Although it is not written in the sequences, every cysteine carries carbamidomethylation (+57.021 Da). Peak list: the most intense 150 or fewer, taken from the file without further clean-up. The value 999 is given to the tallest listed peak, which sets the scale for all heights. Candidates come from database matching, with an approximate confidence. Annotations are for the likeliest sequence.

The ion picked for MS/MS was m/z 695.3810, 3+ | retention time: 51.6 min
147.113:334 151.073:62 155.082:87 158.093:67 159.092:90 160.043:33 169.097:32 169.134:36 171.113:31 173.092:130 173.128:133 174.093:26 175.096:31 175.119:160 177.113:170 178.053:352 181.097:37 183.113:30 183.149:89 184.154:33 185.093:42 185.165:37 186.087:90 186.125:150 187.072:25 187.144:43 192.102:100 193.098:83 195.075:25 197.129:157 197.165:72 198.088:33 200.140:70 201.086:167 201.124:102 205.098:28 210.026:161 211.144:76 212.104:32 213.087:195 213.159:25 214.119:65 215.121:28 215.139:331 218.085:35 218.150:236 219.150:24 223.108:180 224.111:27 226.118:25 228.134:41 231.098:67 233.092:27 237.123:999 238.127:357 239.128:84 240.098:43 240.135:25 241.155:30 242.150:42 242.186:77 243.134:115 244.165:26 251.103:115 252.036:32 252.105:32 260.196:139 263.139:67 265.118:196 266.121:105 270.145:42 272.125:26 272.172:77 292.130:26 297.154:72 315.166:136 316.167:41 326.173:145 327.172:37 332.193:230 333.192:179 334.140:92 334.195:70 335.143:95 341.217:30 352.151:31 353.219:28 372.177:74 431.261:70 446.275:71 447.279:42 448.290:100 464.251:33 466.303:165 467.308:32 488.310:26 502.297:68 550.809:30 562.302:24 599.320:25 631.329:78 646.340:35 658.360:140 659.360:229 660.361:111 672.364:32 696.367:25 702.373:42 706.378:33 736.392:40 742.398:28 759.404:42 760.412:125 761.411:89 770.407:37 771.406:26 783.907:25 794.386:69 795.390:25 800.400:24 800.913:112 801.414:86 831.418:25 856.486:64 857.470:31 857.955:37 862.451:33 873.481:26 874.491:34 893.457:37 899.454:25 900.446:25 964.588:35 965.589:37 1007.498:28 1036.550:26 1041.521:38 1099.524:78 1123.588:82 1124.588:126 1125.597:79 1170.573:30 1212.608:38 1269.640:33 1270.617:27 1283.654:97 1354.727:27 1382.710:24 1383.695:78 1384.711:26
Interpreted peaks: 147.113 [y1 +K], 218.150 [y2 +A], 332.193 [y3 +N], 431.261 [y4 +V], 502.297 [y5 +A], 702.373 [y7 +AE], 831.418 [y8 +E], 550.809 [y10++ +RI], 736.392 [y13++ +EIE], 800.913 [y14++ +E], 243.134 [b2 +EL], 742.398 [b6], 200.140 [y2-H2O], 201.124 [y2-NH3], 315.166 [y3-NH3], 353.219 [b3-H2O], 177.113 [b3-H2O++], 466.303 [b4-H2O], 562.302 [b9-NH3++], 215.139 [a2], 272.125 [AEA internal], 372.177 [LEE internal], 316.167 [y3-NH3 iso1], 467.308 [b4-H2O iso1], 801.414 [y14++ iso1]
Assignment: ELKLEEIERIEAEAVNAK
How sure: 99%
Competing matches: none found
Molecular formula: C90H154N24O32 | Precursor error: +2.4 ppm | Intensity explained: 22% | Cleavages seen: 12 of 17 | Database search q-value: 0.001 | Measured neutral mass: 2083.121 Da

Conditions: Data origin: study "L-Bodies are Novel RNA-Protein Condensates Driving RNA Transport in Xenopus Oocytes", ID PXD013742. Organism of origin: Xenopus laevis. Sample details: material: oocyte lysate, cross-linked, size-exclusion void-volume fractions; time: stage II oocyte. The protease here was trypsin. The instrument was Q Exactive.